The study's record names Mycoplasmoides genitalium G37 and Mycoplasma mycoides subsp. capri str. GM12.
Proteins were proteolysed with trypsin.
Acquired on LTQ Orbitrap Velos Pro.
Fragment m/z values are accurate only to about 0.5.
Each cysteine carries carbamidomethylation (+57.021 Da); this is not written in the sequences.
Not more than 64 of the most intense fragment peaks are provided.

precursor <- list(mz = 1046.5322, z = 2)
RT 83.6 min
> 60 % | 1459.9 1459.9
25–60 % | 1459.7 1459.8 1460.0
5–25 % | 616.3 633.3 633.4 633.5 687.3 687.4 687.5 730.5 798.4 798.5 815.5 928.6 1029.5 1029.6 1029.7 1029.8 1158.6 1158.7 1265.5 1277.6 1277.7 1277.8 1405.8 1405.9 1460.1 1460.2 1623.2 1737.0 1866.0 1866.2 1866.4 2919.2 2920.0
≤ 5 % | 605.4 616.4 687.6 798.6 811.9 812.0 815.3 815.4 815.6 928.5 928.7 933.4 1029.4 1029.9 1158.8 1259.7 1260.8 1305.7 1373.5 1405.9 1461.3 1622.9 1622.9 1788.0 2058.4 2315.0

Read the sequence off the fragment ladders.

Taking the precursor at m/z 1046.5322 with its charge of 2+, we get a neutral mass of 2091.050 Da.

y fragments, read from the C-terminus, starting with one water and one proton (19.018):
y ion 687.4: +668.4 = a gap, not read here
y ion 815.5: +128.1 = K/Q
y ion 928.6: +113.1 = L/I
y ion 1029.6: +101.0 = T
y ion 1158.7: +129.1 = E
y ion 1305.7: +147.0 = F
y ion 1459.9: +154.2 = a mass that would fit G + P
y ion 1622.9: +163.0 = Y
y ion 1737.0: +114.1 = N
y ion 1866.2: +129.2 = E
The whole peptide (MH+) lies 225.9 above the last y ion, matching a mass that would fit E + P, or L/I + L/I

In the b series, reading runs from the N-terminus and begins at a proton (1.007):
b ion 633.3: +632.3 = a gap, not read here
b ion 730.5: +97.2 = P
b ion 1277.7: +547.2 = a gap, not read here
b ion 1405.8: +128.1 = K/Q
b ion 1788.0: +382.2 = a gap, not read here
Gap between the last b ion and the whole peptide (MH+, less water): 286.0 = a gap, not read here

b 730.5 plus y 1305.7 differs from the neutral mass plus two protons by 56.9 = G

These singly charged ions give only part of the sequence: <225.9>ENYPGFETL(K/Q)<382.2><286.0>. Leu and Ile weigh the same, so both are written L.

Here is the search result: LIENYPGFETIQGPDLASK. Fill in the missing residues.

The gap of 225.9 is LI, calculated 226.168.
The gap of 382.2 is GPDL, calculated 382.185.
The gap of 286.0 is ASK, calculated 286.164.
Total: 2091.052 Da calculated, 2091.050 Da from the precursor.

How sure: 0.99
Explained peaks:
a5 605.4
b5-NH3 616.3
b5 633.3
y7 687.4
b6 730.5
y8-NH3 798.5
y15++ 812.0
y8 815.5
y9 928.6
y17++ 933.4
y10 1029.6
y11 1158.7
b11-H2O 1259.7
b11-NH3 1260.8
b11 1277.7
y12 1305.7
b12 1405.8
y14 1459.9
y15 1622.9
y16 1737.0
b16 1788.0
y17 1866.2